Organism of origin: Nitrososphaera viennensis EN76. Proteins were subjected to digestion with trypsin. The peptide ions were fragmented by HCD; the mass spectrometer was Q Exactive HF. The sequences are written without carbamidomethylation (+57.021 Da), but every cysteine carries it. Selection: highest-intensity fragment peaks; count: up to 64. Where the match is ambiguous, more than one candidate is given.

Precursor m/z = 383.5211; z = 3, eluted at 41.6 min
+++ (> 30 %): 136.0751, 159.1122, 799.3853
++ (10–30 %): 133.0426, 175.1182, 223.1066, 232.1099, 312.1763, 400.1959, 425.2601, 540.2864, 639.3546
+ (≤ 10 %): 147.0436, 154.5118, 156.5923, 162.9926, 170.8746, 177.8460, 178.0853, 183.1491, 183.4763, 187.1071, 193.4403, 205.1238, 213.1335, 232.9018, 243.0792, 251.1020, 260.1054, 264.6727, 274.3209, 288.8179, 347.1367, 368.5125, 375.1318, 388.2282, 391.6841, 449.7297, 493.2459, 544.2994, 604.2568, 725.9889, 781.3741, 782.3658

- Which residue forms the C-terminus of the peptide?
  Arginine (R)

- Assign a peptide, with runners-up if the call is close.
  YSVCVDLHR, 99%

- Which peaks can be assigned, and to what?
  175.1182 -> y1; 312.1763 -> y2; 156.5923 -> y2++; 425.2601 -> y3; 213.1335 -> y3++; 540.2864 -> y4; 639.3546 -> y5; 799.3853 -> y6; 400.1959 -> y6++; 449.7297 -> y7++; 493.2459 -> y8++; 251.1020 -> b2; 781.3741 -> y6-H2O; 391.6841 -> y6-NH3++; 223.1066 -> a2; 159.1122 -> SV-CO internal; 187.1071 -> SV internal; 232.1099 -> VC-CO internal; 260.1054 -> VC internal; 347.1367 -> SVC internal; 375.1318 -> CVD internal; 133.0426 -> Imm-C(cam); 136.0751 -> Imm-Y

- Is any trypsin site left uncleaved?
  No, none.

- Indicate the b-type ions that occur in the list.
  b2.

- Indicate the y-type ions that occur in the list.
  y1, y2, y3, y4, y5, y6, y7 and y8.